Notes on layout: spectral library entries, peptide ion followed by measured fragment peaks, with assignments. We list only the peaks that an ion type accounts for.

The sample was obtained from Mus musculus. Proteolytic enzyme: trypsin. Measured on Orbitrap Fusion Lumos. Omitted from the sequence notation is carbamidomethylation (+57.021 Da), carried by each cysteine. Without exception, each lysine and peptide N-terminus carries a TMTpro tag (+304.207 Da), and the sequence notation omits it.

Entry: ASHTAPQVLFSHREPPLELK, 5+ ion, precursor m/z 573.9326
#1 102.055 <151> (imm(E))
#2 110.072 <907> (imm(H))
#3 120.081 <281> (imm(F))
#4 198.125 <63> (int(PQ-CO))
#5 226.120 <291> (int(PQ))
#6 300.676 <215> (b3++)
#7 305.217 <96> (tag ion)
#8 325.189 <164> (int(PQV))
#9 342.195 <396> (b4-H2O++)
#10 351.201 <270> (b4++)
#11 376.250 <83> (b1)
#12 377.715 <279> (b5-H2O++)
#13 386.719 <229> (b5++)
#14 435.242 <89> (b6++)
#15 451.322 <1000> (y1)
#16 463.287 <237> (b2)
#17 490.272 <163> (b7-H2O++)
#18 499.275 <652> (b7++)
#19 539.803 <127> (b8-H2O++)
#20 548.809 <339> (b8++)
#21 564.407 <457> (y2)
#22 600.344 <114> (b3)
#23 605.355 <96> (b9++)
#24 675.439 <70> (y3-H2O)
#25 693.453 <198> (y3)
#26 701.401 <278> (b4)
#27 755.451 <104> (y10++)
#28 772.431 <353> (b5)
#29 828.978 <77> (y11++)
Estimated confidence: 99%

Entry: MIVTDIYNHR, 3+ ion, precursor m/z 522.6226
#1 110.072 <273> (imm(H))
#2 112.088 <30> (imm(R-NH3))
#3 136.076 <347> (imm(Y))
#4 158.094 <36> (y1-NH3)
#5 175.120 <319> (y1)
#6 183.114 <39> (int(VT-H2O))
#7 189.088 <30> (int(TD-CO))
#8 201.125 <82> (int(VT))
#9 217.083 <41> (int(TD))
#10 252.112 <41> (int(NH))
#11 305.216 <171> (tag ion)
#12 312.179 <68> (y2)
#13 408.264 <165> (a1)
#14 409.198 <85> (y6++)
#15 426.221 <112> (y3)
#16 436.257 <1000> (b1)
#17 549.341 <742> (b2)
#18 572.260 <68> (y4-NH3)
#19 589.286 <406> (y4)
#20 648.409 <158> (b3)
#21 685.351 <27> (y5-NH3)
#22 702.369 <238> (y5)
#23 817.398 <158> (y6)
#24 864.485 <141> (b5)
#25 918.443 <196> (y7)
#26 1017.515 <39> (y8)
Estimated confidence: 99%

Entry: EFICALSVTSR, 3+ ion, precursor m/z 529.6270
#1 120.081 <516> (imm(F))
#2 158.093 <95> (y1-NH3)
#3 175.120 <286> (y1)
#4 305.215 <270> (tag ion)
#5 346.175 <134> (y3-NH3)
#6 406.262 <84> (a1)
#7 434.259 <766> (b1)
#8 462.269 <149> (y4)
#9 549.300 <680> (y5)
#10 553.336 <158> (a2)
#11 581.328 <1000> (b2)
#12 662.389 <362> (y6)
#13 666.417 <118> (a3)
#14 694.415 <431> (b3)
#15 733.423 <279> (y7)
#16 854.442 <136> (b4)
#17 893.463 <168> (y8)
#18 925.484 <116> (b5)
Estimated confidence: 99%

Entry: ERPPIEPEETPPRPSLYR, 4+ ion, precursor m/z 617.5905
#1 102.055 <314> (imm(E))
#2 112.087 <292> (imm(R-NH3))
#3 136.076 <450> (imm(Y))
#4 158.093 <188> (y1-NH3)
#5 175.120 <976> (y1)
#6 199.109 <176> (int(TP))
#7 227.104 <183> (int(EP))
#8 305.218 <252> (tag ion)
#9 335.698 <459> (b3-NH3++)
#10 434.246 <162> (y3-NH3)
#11 436.243 <246> (y7-NH3++)
#12 484.771 <315> (y8-NH3++)
#13 493.285 <380> (y8++)
#14 513.804 <377> (b6++)
#15 543.811 <544> (y9++)
#16 573.334 <492> (b2-NH3)
#17 608.332 <246> (y10++)
#18 626.852 <307> (b8++)
#19 635.357 <696> (y5)
#20 670.391 <142> (b3-NH3)
#21 691.373 <555> (b9++)
#22 721.378 <1000> (y12++)
#23 741.899 <192> (b10++)
#24 785.901 <210> (y13++)
#25 871.482 <756> (y7-NH3)
#26 890.964 <233> (y15++)
#27 939.501 <400> (y16++)
#28 939.997 <537> (y16++ M+1)
#29 968.534 <598> (y8-NH3)
#30 1069.571 <230> (y9-NH3)
Estimated confidence: 99%

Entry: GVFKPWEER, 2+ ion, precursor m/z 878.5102
#1 175.120 <729> (y1)
#2 304.163 <697> (y2)
#3 305.216 <679> (tag ion)
#4 362.238 <293> (b1)
#5 433.313 <194> (a2)
#6 461.306 <386> (b2)
#7 580.381 <267> (a3)
#8 608.377 <364> (b3)
#9 699.310 <146> (y5-NH3)
#10 716.335 <1000> (y5)
#11 1012.687 <134> (a4)
#12 1040.684 <402> (b4)
#13 1148.640 <166> (y6)
#14 1295.708 <201> (y7)
Estimated confidence: 99%